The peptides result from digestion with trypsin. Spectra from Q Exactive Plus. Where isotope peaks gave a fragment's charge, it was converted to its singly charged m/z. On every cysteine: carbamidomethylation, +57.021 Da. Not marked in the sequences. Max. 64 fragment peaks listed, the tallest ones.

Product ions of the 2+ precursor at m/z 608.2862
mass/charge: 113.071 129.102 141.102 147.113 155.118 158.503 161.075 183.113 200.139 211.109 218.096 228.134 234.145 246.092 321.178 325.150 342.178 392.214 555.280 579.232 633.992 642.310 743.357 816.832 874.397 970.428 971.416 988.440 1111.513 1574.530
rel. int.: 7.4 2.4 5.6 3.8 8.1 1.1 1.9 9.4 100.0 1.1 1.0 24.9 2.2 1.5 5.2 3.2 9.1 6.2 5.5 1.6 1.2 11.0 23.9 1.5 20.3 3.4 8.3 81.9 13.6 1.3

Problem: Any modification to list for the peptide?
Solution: No, nothing to report.

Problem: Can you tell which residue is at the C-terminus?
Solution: Lysine, symbol K.

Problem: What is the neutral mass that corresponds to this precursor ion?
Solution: 1214.558 Da, found by subtracting 1.00728 from the m/z and multiplying the difference by 2.

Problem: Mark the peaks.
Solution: 129.102 [y1-H2O+] | 147.113 [y1+] | 200.139 [a2+] | 211.109 [b2-NH3+] | 218.096 [int NM-CO] | 228.134 [b2+] | 234.145 [y2+] | 246.092 [int NM] | 321.178 [y3+] | 325.150 [b3-NH3+] | 342.178 [b3+] | 392.214 [y4+] | 555.280 [y5+] | 642.310 [y6+] | 743.357 [y7+] | 874.397 [y8+] | 970.428 [y9-H2O+] | 971.416 [y9-NH3+] | 988.440 [y9+]

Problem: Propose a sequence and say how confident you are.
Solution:
- NINMTSYASSK - high, 99%

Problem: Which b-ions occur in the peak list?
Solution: b2 and b3.

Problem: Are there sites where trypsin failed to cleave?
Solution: No site was missed.

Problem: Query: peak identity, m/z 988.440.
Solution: At m/z 988.440: y9+, corresponding to the last 9 residues (NMTSYASSK), charge 1+.

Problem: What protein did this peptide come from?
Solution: 7alpha-hydroxysteroid dehydrogenase (hdhA, P0AET9), residues 153 to 163.